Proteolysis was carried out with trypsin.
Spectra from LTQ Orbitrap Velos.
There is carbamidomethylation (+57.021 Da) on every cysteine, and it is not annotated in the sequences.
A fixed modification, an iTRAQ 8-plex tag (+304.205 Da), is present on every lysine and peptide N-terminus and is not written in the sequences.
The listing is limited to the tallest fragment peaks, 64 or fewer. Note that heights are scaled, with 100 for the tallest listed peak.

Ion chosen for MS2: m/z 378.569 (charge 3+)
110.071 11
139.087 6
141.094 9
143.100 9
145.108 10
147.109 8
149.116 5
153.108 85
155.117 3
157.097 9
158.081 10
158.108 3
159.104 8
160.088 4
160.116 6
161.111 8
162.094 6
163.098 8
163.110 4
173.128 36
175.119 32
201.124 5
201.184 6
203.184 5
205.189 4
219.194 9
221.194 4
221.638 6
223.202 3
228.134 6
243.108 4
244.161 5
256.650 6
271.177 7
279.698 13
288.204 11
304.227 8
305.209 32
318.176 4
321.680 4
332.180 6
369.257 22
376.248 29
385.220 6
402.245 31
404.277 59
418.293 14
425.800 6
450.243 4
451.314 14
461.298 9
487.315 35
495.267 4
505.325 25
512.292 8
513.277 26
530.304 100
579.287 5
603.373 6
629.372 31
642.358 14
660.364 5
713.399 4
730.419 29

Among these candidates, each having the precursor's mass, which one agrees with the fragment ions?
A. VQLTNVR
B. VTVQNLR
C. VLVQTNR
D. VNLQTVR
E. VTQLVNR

It is B, VTVQNLR.

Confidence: almost certain, 99%
Fragment ions:
173.128  internal TV-CO
175.119  y1
201.124  internal TV
228.134  internal VQ
243.108  internal QN
271.177  y2-NH3
288.204  y2
385.220  y3-NH3
402.245  y3
404.277  b1
487.315  b2-H2O
505.325  b2
512.292  y4-H2O
513.277  y4-NH3
530.304  y4
629.372  y5
713.399  y6-NH3
730.419  y6